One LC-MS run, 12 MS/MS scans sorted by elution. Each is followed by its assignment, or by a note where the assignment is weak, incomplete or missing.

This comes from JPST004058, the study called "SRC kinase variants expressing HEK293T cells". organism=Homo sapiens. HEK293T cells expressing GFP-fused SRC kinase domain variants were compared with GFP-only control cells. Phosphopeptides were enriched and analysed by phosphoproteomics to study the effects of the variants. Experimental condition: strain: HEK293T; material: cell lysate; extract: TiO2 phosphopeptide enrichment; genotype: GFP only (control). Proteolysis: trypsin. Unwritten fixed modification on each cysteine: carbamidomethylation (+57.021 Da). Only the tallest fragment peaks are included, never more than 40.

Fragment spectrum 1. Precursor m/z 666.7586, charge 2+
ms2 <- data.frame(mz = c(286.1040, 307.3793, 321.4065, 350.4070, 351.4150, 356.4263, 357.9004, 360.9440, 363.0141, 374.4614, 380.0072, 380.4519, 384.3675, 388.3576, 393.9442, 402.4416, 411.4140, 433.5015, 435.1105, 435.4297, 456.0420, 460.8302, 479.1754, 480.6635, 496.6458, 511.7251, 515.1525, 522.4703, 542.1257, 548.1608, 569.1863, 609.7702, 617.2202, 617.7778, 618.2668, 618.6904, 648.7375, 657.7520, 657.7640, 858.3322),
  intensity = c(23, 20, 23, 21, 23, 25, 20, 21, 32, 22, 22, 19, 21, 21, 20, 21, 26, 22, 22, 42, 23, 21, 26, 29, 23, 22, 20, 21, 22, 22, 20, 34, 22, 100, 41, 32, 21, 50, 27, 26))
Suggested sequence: YSHS[Phospho]GSSSPDTK
How sure: 30%
Also possible: YS[Phospho]HSGSSSPDTK (prob. 15%); YSHSGSSS[Phospho]PDTK (prob. 5%)
Peak identities (first sequence): 617.7778 p-98(2+), 657.7520 p-18(2+)

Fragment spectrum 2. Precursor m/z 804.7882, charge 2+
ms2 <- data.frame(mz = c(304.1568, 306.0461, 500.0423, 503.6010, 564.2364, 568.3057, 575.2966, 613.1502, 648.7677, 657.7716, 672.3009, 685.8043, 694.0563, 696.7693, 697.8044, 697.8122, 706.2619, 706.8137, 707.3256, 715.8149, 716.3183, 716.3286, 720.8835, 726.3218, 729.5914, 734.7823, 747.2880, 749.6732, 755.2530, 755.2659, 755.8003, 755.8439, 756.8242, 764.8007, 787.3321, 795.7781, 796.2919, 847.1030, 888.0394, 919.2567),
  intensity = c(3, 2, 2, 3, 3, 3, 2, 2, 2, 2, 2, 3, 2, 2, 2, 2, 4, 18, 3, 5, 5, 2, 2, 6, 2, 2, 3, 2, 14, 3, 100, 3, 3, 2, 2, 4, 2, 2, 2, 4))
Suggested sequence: RS[Phospho]PSS[Phospho]EDDRDER
How sure: 40%
Also possible: RS[Phospho]PS[Phospho]SEDDRDER (prob. 35%); RSPS[Phospho]S[Phospho]EDDRDER (prob. 10%)
Peak identities (first sequence): 304.1568 y2, 575.2966 y4, 672.3009 y5-18, 706.2619 b6-98, 755.8003 p-98(2+), 787.3321 y6-18, 795.7781 p-18(2+), 919.2567 b7

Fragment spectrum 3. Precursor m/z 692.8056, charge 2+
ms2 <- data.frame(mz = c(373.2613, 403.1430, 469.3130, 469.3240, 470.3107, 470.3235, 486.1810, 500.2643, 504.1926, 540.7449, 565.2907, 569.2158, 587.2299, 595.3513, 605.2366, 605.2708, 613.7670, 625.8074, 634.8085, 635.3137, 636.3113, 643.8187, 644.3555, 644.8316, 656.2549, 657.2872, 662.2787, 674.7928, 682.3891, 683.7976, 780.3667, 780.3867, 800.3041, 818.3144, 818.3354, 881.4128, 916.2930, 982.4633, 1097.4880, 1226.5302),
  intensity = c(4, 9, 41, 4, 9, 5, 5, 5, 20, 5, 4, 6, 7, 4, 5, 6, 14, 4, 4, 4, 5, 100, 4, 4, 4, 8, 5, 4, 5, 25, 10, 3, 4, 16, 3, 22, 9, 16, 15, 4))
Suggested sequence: ASEDTTSGS[Phospho]PPKK
How sure: 99%
Modified residues: phosphorylation on S9 | Share of listed intensity explained: 80%
Peak identities: 403.1430 b4, 469.3130 y4, 486.1810 b5-18, 500.2643 y10-98(2+), 504.1926 b5, 587.2299 b6-18, 595.3513 y6-98, 605.2366 b6, 613.7670 y11(2+), 636.3113 y5, 643.8187 p-98(2+), 657.2872 y12(2+), 682.3891 y7-98, 683.7976 p-18(2+), 780.3667 y7, 818.3144 b9-98, 881.4128 y8, 916.2930 b9, 982.4633 y9, 1097.4880 y10, 1226.5302 y11

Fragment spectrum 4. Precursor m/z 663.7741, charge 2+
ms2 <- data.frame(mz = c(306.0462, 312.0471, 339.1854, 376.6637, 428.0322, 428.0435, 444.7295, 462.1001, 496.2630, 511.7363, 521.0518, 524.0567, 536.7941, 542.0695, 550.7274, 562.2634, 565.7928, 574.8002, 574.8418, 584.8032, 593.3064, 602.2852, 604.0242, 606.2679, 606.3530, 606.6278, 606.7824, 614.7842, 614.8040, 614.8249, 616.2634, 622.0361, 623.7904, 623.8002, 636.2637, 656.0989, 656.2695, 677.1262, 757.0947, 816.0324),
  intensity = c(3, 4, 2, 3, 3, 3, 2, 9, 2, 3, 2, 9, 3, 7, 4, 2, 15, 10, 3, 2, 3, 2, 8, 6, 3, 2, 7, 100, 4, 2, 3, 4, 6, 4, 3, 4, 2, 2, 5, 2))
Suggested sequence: S[Phospho]RSRS[Phospho]PAYSR
How sure: 30%
Also possible: SRS[Phospho]RS[Phospho]PAYSR (prob. 20%); S[Phospho]RS[Phospho]RSPAYSR (prob. 5%)
Peak identities (first sequence): 593.3064 y5, 614.7842 p-98(2+), 636.2637 b5-98

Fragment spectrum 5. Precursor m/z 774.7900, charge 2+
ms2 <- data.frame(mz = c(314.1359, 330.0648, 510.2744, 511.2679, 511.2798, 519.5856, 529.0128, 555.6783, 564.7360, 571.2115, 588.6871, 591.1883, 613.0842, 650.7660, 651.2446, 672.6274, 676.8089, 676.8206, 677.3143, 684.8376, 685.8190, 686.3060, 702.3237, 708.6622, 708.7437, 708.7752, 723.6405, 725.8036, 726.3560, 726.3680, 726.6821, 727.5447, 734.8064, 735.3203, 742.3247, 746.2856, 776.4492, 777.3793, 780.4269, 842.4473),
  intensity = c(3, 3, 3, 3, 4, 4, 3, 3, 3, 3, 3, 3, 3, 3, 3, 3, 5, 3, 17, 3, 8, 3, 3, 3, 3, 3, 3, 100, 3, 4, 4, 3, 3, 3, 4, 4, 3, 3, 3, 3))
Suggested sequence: [Gln->pyro-Glu]-QRKDS[Phospho]AS[Phospho]EEEAR
How sure: 60%
Peak identities: 511.2679 b4, 725.8036 p-98(2+)

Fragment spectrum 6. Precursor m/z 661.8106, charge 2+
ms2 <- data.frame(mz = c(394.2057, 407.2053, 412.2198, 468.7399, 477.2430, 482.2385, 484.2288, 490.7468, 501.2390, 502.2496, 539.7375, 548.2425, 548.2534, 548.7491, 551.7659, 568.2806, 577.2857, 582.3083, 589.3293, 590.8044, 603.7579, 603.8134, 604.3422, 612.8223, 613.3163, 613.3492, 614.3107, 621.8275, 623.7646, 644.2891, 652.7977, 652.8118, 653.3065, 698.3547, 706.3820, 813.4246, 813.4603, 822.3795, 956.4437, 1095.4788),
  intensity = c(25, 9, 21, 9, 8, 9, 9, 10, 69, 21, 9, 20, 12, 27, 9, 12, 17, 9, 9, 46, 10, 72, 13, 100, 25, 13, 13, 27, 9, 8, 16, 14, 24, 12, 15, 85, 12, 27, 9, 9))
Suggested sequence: VQTT[Phospho]PSKPGGDR
How sure: 75%
Also possible: VQT[Phospho]TPSKPGGDR (prob. 10%)
Peak identities (first sequence): 412.2198 b4-98, 501.2390 y5, 548.2425 y10(2+), 548.7491 y10(2+) 13C, 603.7579 y11-17(2+), 612.8223 p-98(2+), 652.7977 p-18(2+), 698.3547 y7-18, 813.4246 y8, 822.3795 b7, 1095.4788 y10

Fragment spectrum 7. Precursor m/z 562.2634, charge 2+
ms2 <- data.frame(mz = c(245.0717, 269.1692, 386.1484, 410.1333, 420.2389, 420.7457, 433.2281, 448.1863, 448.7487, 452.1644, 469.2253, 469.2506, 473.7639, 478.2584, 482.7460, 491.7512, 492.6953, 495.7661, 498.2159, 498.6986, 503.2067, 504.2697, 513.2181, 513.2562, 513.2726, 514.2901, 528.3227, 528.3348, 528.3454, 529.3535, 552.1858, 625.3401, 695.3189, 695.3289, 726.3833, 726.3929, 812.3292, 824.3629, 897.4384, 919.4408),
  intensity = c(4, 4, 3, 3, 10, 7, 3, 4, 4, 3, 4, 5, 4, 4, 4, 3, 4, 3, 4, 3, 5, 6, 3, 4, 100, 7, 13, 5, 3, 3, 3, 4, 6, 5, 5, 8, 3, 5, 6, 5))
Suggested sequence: ADLES[Phospho]PQRK
How sure: 99%
Modified residues: phosphorylation on S5 | Share of listed intensity explained: 56%
Peak identities: 410.1333 int. LES[Phospho], 420.2389 y7-98(2+), 469.2253 y7(2+), 498.2159 b5-98, 513.2726 p-98(2+), 528.3227 y4, 695.3189 y5, 726.3929 y6-98, 824.3629 y6, 919.4408 y7-18

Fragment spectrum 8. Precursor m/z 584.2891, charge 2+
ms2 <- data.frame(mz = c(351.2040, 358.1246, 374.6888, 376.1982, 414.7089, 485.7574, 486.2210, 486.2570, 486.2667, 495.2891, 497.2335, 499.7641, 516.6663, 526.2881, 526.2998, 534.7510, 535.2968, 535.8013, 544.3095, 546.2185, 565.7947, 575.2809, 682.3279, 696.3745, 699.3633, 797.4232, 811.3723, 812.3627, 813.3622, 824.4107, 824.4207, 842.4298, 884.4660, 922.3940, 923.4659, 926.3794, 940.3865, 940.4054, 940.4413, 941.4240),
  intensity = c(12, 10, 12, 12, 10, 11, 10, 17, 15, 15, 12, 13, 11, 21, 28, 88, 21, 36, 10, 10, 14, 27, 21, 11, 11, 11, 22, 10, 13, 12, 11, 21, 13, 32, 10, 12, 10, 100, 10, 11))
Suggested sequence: VKEEASS[Phospho]PLK
How sure: 70%
Also possible: VKEEAS[Phospho]SPLK (prob. 30%)
Peak identities (first sequence): 485.7574 y9-98(2+), 486.2570 b4, 534.7510 y9(2+), 535.2968 p-98(2+), 575.2809 p-18(2+), 682.3279 y6, 811.3723 y7, 842.4298 y8-98, 922.3940 y8-18, 923.4659 b9-98, 940.4054 y8

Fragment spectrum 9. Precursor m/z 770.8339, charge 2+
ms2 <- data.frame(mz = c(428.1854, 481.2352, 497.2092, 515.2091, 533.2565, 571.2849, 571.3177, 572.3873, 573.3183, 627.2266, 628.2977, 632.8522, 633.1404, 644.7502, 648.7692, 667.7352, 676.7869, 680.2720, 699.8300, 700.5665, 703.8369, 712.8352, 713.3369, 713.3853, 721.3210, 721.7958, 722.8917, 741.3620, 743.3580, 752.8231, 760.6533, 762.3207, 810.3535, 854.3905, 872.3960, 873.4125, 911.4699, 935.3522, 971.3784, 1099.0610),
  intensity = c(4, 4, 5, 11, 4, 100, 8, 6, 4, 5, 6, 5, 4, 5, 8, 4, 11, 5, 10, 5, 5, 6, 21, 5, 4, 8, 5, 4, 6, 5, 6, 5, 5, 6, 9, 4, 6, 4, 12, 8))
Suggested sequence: TSSSTS[Phospho]PLEPPSDR
How sure: 45%
Also possible: TSSS[Phospho]TSPLEPPSDR (prob. 5%); TSSST[Phospho]SPLEPPSDR (prob. 5%)
Peak identities (first sequence): 571.2849 y5, 676.7869 y12(2+), 743.3580 b8-98, 762.3207 p-17(2+), 872.3960 b9-98

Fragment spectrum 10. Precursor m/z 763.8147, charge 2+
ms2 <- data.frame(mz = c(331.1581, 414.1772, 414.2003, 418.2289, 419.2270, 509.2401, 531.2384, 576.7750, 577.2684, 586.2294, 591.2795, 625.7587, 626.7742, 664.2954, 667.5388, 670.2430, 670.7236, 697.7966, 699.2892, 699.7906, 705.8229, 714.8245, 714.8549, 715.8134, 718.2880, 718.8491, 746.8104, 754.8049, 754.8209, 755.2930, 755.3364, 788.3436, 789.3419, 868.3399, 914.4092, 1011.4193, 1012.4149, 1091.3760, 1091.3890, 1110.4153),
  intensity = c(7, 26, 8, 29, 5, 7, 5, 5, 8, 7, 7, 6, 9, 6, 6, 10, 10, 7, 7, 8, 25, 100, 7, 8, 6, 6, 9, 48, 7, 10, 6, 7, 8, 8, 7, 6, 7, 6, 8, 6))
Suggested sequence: EFHLNES[Phospho]GDPSSK
How sure: 85%
Modified residues: phosphorylation on S7 | Share of listed intensity explained: 56%
Peak identities: 414.1772 b3, 418.2289 y4, 576.7750 y11-98(2+), 625.7587 y11(2+), 699.2892 y12(2+), 699.7906 y12(2+) 13C, 714.8245 p-98(2+), 754.8049 p-18(2+), 755.2930 p-17(2+), 788.3436 y8-98, 1011.4193 b9-98, 1012.4149 b9-98 13C, 1091.3890 b9-18

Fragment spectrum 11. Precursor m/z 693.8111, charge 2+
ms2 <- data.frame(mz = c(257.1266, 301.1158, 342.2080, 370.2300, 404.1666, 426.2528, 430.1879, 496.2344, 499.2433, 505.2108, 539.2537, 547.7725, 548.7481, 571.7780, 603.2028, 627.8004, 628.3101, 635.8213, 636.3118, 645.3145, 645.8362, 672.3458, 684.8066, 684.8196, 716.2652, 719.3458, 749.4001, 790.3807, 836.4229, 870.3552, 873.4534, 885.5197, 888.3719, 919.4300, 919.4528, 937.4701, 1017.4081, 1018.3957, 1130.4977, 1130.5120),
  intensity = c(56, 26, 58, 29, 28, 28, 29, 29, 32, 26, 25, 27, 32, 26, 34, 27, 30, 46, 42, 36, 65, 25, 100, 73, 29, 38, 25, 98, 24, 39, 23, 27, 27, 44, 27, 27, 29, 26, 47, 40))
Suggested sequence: AGQLEATLTS[Phospho]CR
How sure: 65%
Also possible: AGQLEATLT[Phospho]SCR (prob. 25%); AGQLEAT[Phospho]LTSCR (prob. 5%)
Peak identities (first sequence): 257.1266 b3, 404.1666 y3-98, 603.2028 y4, 684.8066 p-18(2+), 719.3458 y6-98, 790.3807 y7-98, 870.3552 y7-18, 888.3719 y7, 919.4300 y8-98, 1017.4081 y8, 1130.4977 y9

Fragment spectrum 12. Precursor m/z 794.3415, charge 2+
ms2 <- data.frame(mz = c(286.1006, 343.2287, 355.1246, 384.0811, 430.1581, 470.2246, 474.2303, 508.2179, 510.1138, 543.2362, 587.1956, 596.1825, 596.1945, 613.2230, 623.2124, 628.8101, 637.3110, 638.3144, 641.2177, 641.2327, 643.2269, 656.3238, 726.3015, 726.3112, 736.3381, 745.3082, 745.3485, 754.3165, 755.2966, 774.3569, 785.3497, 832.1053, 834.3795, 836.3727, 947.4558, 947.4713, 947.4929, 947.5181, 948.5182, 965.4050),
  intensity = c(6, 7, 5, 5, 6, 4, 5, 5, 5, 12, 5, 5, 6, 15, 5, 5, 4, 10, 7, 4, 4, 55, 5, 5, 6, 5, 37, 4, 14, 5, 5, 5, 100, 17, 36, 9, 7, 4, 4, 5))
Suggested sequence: SES[Phospho]SGILPNTTDMR
How sure: 50%
Also possible: SESS[Phospho]GILPNTTDMR (prob. 20%); S[Phospho]ESSGILPNTTDMR (prob. 20%)
Peak identities (first sequence): 286.1006 b3-98, 384.0811 b3, 430.1581 b5-98, 474.2303 y8(2+), 510.1138 b5-18, 543.2362 b6-98, 613.2230 a6, 623.2124 b6-18, 637.3110 y12-98(2+), 641.2177 b6, 656.3238 b7-98, 726.3112 a7, 745.3485 p-98(2+), 754.3165 b7, 785.3497 p-18(2+), 834.3795 y7, 947.4558 y8, 965.4050 b9